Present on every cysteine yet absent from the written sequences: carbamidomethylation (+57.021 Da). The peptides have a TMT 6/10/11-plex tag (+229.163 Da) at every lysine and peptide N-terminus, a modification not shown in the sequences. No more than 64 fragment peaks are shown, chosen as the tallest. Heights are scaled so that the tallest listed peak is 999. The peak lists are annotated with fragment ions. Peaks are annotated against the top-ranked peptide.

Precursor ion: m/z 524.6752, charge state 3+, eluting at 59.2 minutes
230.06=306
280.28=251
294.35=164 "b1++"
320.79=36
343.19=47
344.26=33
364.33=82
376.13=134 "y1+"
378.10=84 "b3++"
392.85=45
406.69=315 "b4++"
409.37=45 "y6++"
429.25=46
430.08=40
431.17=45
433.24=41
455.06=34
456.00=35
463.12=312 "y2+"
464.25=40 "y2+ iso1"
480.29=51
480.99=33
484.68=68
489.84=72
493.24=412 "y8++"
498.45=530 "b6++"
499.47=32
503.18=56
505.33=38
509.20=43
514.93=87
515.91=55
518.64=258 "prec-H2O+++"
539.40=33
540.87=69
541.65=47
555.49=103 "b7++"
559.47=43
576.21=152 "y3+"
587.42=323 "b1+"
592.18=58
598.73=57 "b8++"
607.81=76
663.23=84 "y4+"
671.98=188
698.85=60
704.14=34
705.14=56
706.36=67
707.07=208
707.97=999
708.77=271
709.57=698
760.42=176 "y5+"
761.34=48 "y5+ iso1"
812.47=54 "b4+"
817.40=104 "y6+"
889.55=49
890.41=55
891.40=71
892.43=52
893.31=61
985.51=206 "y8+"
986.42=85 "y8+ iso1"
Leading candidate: KPAGPSISK 90%
Mods: only the fixed ones; Formula: C63[13C]12H129N14[15N]3O18; Calculated mass: 1571.0015 Da; Precursor error: +1.4 ppm; Cleavages seen: 7 of 8; Precursor neutral mass: 1571.004 Da; Residues the ladder does not order: P2-A3

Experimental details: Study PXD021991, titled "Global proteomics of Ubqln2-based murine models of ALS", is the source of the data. Species listed for the study: Homo sapiens and Mus musculus. Sample details: material: hippocampus; tmt channels: Ubqln2 knockout and wild type littermates mixed; method: TMT10-plex SPS-MS3, Orbitrap Fusion; fraction: 6. Protease used: trypsin. Fragmented using CID. MS2 resolution: low (0.5 m/z tolerance).